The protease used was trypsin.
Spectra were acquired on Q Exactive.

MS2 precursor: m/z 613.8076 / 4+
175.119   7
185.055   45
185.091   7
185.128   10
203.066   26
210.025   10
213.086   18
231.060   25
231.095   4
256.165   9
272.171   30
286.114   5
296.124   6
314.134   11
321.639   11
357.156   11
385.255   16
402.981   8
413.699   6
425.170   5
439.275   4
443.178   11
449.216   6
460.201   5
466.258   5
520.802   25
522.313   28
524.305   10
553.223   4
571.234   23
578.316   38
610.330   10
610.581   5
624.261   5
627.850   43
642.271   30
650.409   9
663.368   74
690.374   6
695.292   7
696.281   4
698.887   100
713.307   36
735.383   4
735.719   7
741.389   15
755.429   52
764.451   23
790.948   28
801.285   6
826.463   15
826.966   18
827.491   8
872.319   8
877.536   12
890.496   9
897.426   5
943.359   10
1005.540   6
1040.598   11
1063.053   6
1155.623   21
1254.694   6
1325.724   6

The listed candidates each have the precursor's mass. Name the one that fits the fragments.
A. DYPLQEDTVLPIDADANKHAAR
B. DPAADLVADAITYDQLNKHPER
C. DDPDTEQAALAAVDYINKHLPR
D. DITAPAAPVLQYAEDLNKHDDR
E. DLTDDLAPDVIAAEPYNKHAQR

C - DDPDTEQAALAAVDYINKHLPR.

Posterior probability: 99%
Peak labels: y1 175.119, y2 272.171, y3 385.255, y4 522.313, y5 650.409, y6 764.451, y7 877.536, y7^2+ 439.275, y8 1040.598, y8^2+ 520.802, y9 1155.623, y9^2+ 578.316, y10 1254.694, y10^2+ 627.850, y11 1325.724, y11^2+ 663.368, y12^2+ 698.887, y12^3+ 466.258, y13^2+ 755.429, y14^2+ 790.948, y15^2+ 826.463, y16^2+ 890.496, y18^2+ 1005.540, y19^2+ 1063.053, y20^3+ 741.389, b2 231.060, b7 801.285, b8 872.319, b9 943.359, y12-NH3^2+ 690.374, a2 203.066, DP-CO internal 185.091, AL internal 185.128, DP internal 213.086, TE internal 231.095, AAL internal 256.165, PDT-H2O internal 296.124, PDT internal 314.134, PDTE internal 443.178, PDTEQ internal 571.234, PDTEQA internal 642.271, y15^2+ iso1 826.966